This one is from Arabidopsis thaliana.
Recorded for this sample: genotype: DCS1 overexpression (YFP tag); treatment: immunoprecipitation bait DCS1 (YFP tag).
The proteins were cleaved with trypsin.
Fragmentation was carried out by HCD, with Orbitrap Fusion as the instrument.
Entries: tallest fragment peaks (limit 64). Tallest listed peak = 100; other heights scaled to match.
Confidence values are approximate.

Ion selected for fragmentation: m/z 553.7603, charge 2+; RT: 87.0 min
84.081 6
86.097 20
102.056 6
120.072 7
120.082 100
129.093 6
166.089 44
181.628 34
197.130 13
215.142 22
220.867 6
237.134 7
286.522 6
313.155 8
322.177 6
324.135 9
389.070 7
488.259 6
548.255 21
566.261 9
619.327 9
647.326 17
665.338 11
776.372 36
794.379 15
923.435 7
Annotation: y1 (166.09); y2 (313.16); b5 (566.26); b6 (665.34); b7 (794.38); b5-H2O (548.26); b6-H2O (647.33); b7-H2O (776.37); b8-H2O (923.44); a1 (102.06); a2 (215.14); int(ADH) (324.14); Imm-L/I (86.10); Imm-F (120.08)
Proposed peptide: EIADHVEFF (98%)
PTMs: none | Calculated monoisotopic mass: 1105.5080 Da | Mass error: -1.8 ppm | Intensity explained: 74% | Backbone bonds with an ion: 4 of 8 | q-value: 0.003 | From protein: YqaJ viral recombinase domain-containing protein (At1g67660, A0A178WQM0) | Residues: 347-355 | Protein's organism: Arabidopsis thaliana | Residues the ladder does not order: E1-H5